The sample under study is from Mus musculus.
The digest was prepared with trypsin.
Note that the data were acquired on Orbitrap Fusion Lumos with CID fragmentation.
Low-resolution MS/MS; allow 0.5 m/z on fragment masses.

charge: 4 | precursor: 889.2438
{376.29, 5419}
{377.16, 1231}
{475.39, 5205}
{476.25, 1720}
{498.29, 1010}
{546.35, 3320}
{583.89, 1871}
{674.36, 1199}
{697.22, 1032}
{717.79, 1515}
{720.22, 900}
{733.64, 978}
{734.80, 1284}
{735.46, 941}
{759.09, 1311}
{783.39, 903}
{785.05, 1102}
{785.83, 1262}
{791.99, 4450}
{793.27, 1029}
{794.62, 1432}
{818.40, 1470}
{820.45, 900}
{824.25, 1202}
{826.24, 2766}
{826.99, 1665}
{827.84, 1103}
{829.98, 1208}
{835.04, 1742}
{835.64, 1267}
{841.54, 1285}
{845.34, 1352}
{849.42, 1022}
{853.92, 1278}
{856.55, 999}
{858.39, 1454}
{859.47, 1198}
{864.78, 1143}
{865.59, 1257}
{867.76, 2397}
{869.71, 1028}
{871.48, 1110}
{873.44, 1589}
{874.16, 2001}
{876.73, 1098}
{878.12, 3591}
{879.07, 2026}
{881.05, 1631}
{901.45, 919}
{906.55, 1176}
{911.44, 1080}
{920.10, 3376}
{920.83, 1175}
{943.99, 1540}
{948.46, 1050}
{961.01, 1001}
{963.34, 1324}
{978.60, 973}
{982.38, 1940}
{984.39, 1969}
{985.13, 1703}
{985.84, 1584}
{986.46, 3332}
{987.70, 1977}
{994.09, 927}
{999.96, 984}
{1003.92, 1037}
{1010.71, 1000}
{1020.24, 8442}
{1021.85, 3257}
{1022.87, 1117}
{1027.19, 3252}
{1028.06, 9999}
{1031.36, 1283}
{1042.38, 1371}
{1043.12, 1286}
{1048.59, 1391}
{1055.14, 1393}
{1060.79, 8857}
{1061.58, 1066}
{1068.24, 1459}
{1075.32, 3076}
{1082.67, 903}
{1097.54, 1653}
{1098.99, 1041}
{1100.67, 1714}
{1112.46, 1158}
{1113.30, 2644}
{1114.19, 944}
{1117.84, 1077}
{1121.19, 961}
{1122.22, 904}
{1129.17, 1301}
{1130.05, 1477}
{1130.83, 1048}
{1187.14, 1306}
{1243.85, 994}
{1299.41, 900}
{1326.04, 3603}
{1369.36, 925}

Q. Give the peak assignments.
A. 376.29 is y1, 475.39 is y2, 546.35 is y3, 674.36 is y4, 818.40 is y6, 1100.67 is y20++, 871.48 is b6, 791.99 is b14++, 835.04 is b15++, 920.10 is b17++, 1243.85 is b23++, 984.39 is b18++ or b7, 377.16 is y1 iso1, 476.25 is y2 iso1

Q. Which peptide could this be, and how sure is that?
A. VEVSK[TMT6plex]VLILGSGGLSIGQAGEFDYSGSQAVK[TMT6plex] (99%)